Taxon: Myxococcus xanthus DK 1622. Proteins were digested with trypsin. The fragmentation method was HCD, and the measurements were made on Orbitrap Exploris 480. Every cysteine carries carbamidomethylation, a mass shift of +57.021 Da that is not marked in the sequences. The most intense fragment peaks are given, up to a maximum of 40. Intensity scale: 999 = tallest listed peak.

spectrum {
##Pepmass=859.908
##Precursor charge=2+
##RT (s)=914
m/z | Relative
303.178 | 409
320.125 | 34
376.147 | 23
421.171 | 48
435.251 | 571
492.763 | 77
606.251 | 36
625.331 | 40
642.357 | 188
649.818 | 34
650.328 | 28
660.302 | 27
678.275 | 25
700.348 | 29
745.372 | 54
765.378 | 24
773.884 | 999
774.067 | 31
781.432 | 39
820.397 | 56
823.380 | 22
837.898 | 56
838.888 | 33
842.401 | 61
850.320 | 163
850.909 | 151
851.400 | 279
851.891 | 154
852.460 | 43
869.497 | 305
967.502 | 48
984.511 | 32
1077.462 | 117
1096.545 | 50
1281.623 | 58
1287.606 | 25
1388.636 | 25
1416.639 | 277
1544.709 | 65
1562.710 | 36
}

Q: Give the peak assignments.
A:
  303.18 y2 +QR
  642.36 y5 +PLE
  869.50 y7 +AR
  435.25 y7^2+
  984.51 y8 +D
  492.76 y8^2+
  649.82 y11^2+ +GQE
  700.35 y12^2+ +T
  773.88 y13^2+ +F
  320.13 b3 +GDF
  421.17 b4 +T
  606.25 b6 +GQ
  850.32 b8 +ED
  1077.46 b10 +AR
  1287.61 b12 +PL
  1416.64 b13 +E
  1544.71 b14 +Q
  625.33 y5-17
  781.43 y6-17
  852.46 y7-17
  967.50 y8-17
  1096.55 y9-17
  1281.62 y11-17
  765.38 y13-17^2+
  1388.64 a13
  850.91 prec-18^2+
  851.40 prec-17^2+

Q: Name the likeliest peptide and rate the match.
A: GDFTGQEDARPLEQR (99%)

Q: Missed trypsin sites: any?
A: No missed sites.

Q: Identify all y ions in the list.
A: y2, y5, y7, y8, y11, y12 and y13.